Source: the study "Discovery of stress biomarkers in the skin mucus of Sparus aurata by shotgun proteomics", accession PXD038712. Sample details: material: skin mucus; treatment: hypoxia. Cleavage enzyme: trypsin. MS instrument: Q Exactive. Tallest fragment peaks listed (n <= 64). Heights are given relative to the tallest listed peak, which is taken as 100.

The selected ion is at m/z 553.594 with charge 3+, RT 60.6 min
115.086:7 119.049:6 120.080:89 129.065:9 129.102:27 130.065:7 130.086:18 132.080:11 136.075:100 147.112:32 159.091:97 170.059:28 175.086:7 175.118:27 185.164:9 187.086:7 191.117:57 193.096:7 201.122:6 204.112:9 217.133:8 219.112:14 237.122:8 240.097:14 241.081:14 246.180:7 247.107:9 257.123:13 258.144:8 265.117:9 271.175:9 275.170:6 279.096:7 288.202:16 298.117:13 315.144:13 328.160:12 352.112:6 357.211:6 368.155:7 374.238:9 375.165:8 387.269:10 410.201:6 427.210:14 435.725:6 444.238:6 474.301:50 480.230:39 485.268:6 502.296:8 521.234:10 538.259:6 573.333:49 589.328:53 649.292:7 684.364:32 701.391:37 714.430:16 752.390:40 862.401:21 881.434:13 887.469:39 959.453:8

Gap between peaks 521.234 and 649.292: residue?
Measured gap 128.058 versus residue mass 128.059: a match to glutamine (Q).

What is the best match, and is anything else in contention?
1. YTQQQEEYDSVLR (confidence 0.99)

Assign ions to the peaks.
{"136.075": "immonium Y", "589.328": "y5", "474.301": "y4", "752.390": "y6", "175.118": "y1", "288.202": "y2", "881.434": "y7", "387.269": "y3", "521.234": "b4", "265.117": "b2", "247.107": "b2-H2O", "271.175": "y2-NH3", "375.165": "b3-H2O", "237.122": "a2", "649.292": "b5"}

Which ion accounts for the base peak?
The peak at m/z 136.075 comes from immonium Y, that is, the immonium ion of tyrosine.

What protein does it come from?
Desmoplakin b (LOC115591463, A0A671W225), residues 1227 to 1239.

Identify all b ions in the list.
b2, b4 and b5.

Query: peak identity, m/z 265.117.
mz=265.117; ion=b2; description=the first 2 residues (YT), charge 1+